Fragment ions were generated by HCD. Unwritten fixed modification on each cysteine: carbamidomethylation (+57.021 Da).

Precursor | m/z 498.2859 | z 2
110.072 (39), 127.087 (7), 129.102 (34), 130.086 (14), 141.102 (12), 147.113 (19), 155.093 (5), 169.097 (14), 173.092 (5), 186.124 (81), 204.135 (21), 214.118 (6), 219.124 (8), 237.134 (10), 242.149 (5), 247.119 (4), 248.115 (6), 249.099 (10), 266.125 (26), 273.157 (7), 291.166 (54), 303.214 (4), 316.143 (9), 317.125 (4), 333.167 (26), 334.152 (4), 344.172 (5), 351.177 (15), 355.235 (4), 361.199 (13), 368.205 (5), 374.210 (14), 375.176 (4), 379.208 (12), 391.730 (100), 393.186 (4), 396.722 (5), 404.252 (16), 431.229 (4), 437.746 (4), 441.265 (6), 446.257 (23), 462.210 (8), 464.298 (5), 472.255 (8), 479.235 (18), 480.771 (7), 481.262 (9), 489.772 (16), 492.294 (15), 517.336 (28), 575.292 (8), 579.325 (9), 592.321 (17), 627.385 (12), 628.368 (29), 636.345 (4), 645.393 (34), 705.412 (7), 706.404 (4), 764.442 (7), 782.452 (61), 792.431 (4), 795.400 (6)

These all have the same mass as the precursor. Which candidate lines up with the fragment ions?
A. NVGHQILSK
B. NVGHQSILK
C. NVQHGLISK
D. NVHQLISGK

D, that is, NVHQLISGK.

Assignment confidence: 0.99
Matched peaks: 110.072 immonium H | 129.102 y1-H2O | 130.086 y1-NH3 | 147.113 y1 | 186.124 a2 | 204.135 y2 | 214.118 b2 | 237.134 VH internal | 242.149 QL internal | 266.125 HQ internal | 273.157 y3-H2O | 291.166 y3 | 333.167 b3-H2O | 334.152 b3-NH3 | 351.177 b3 | 355.235 QLI internal | 379.208 HQL internal | 391.730 y7++ | 396.722 b7++ | 404.252 y4 | 441.265 y8++ | 462.210 b4-NH3 | 479.235 b4 | 489.772 precursor-NH3++ | 492.294 HQLI internal | 517.336 y5 | 575.292 b5-NH3 | 592.321 b5 | 627.385 y6-H2O | 628.368 y6-NH3 | 645.393 y6 | 764.442 y7-H2O | 782.452 y7 | 792.431 b7